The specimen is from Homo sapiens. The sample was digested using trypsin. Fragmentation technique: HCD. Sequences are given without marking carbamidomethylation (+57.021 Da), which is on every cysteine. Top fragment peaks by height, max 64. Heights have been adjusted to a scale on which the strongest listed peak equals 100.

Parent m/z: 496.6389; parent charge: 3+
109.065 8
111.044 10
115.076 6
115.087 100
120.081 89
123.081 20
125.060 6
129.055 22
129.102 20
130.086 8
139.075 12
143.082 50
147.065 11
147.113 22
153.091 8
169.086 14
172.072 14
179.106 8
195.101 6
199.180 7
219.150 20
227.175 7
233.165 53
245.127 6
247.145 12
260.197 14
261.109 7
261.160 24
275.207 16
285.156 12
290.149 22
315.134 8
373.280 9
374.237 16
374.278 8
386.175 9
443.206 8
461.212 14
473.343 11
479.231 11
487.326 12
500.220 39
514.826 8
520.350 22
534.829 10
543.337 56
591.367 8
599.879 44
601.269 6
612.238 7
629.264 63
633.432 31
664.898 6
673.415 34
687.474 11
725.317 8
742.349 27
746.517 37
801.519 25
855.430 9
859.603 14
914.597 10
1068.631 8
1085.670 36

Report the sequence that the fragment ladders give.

Charge 3+ and m/z 496.6389 put the neutral mass of the precursor at 1486.895 Da.

y ladder from the C-terminus, baseline water + proton = 19.018:
y1 147.113: +128.095 = K
y2 275.207: +128.094 = K
y3 374.278: +99.071 = V
y4 473.343: +99.065 = V
y6 687.474: +214.131 = a gap, perhaps L/I + T
y7 801.519: +114.045 = N
y8 914.597: +113.078 = L/I
y10 1085.670: +171.073 = a gap, perhaps G + N
The whole peptide (MH+) lies 402.23 above the last y ion, matching an unresolved gap

The b series is read from the N-terminus and starts from a proton (1.007):
b? 143.082: +142.075 = perhaps A + A
b? 290.149: +147.067 = F

Across the two ladders, b 290.149 to the complement of y 1085.670: 113.09 = L/I

These singly charged ions give only part of the sequence: <gap 142.075>FL<gap 171.073>LN<gap 214.131>VVKK. Read L as L or I.

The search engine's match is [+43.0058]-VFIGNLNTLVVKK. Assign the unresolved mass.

[+43.0058]-V accounts for the 142.075 gap (calc. 142.074).
GN accounts for the 171.073 gap (calc. 171.064).
TL accounts for the 214.131 gap (calc. 214.132).
Its calculated mass is 1486.887 Da, and the precursor gives 1486.895.

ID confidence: 99%
Peaks accounted for: 115.087 = a_1 | 120.081 = Imm-F | 129.102 = y_1-H2O | 130.086 = y_1-NH3 | 143.082 = b_1 | 147.113 = y_1 | 172.072 = int GN | 233.165 = int FI-CO | 261.160 = int FI | 275.207 = y_2 | 285.156 = int IGN | 290.149 = b_2 | 374.278 = y_3 | 473.343 = y_4 | 514.826 = y_9 2+ | 534.829 = y_10-NH3 2+ | 543.337 = y_10 2+ | 591.367 = y_11-NH3 2+ | 599.879 = y_11 2+ | 664.898 = y_12-NH3 2+ | 673.415 = y_12 2+ | 687.474 = y_6 | 801.519 = y_7 | 914.597 = y_8 | 1068.631 = y_10-NH3 | 1085.670 = y_10